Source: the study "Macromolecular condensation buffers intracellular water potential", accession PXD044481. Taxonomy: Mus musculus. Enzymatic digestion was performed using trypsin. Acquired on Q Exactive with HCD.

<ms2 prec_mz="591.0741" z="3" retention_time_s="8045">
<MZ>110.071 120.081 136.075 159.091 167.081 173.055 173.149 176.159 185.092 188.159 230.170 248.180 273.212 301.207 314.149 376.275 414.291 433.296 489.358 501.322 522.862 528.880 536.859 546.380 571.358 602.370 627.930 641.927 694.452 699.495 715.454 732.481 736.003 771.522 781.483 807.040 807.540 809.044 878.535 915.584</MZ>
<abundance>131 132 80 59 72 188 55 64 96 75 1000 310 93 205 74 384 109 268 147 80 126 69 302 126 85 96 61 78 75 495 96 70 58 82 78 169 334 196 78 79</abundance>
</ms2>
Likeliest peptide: [TMT6plex]-ALSTLK[TMT6plex]PLLK[TMT6plex] (0.99)
Mass error: +3.0 ppm
Share of listed intensity explained: 50%
Fragment assignments:
y1 376.28
y2 489.36
y4 699.50
y5²⁺ 528.88
y9²⁺ 736.00
b1 301.21
b2 414.29
b3 501.32
b4 602.37
b5 715.45
b6²⁺ 536.86
b8²⁺ 641.93
a1 273.21
intact tag 230.17